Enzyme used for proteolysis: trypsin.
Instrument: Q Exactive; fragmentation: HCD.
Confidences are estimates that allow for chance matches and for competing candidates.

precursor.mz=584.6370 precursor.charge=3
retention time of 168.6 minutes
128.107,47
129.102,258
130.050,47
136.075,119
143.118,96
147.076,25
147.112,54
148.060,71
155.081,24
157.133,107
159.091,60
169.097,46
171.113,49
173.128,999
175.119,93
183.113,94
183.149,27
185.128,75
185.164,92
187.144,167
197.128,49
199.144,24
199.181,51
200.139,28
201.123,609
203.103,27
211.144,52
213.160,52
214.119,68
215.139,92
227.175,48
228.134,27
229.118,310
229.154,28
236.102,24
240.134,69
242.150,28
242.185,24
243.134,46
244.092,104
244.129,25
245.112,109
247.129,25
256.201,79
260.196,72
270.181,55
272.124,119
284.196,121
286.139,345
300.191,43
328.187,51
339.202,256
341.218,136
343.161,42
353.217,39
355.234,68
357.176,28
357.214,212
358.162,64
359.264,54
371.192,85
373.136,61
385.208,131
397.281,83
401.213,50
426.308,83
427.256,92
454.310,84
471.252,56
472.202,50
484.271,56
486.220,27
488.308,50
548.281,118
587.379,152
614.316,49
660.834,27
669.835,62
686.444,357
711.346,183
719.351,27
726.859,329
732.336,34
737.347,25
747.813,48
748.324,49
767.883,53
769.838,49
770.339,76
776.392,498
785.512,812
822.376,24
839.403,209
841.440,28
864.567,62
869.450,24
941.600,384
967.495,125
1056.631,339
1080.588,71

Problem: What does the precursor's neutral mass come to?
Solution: The value is 1750.889 Da, the product of (m/z − 1.00728) and 3.

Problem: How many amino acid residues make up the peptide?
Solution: A total of 14 residues.

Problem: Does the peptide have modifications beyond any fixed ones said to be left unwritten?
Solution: The answer is no.

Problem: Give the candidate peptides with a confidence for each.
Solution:
1. SLVNEELKQYFRPE (firm)

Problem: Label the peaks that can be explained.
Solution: {"130.050": "y1-H2O", "136.075": "imm(Y)", "148.060": "y1", "173.128": "a2", "183.113": "b2-H2O", "201.123": "b2", "245.112": "y2", "300.191": "b3", "343.161": "internal-VNE", "373.136": "internal-NEE", "401.213": "y3", "472.202": "internal-VNEE", "486.220": "internal-NEEL", "548.281": "y4", "660.834": "y10-H2O²⁺", "669.835": "y10²⁺", "711.346": "y5", "726.859": "y11²⁺", "767.883": "y12-NH3²⁺", "776.392": "y12²⁺", "822.376": "y6-NH3", "839.403": "y6", "967.495": "y7", "1080.588": "y8"}

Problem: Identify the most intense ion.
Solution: The peak at m/z 173.128 belongs to a2, i.e. the first 2 residues (SL), charge 1+, minus CO.

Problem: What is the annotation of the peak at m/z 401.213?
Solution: The peak at m/z 401.213 is assigned to y3, which represents the last 3 residues (RPE), charge 1+.

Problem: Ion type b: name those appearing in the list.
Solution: b2 and b3.

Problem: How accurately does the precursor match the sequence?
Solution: m/z (calc) = 584.6369; error = +0.1 ppm.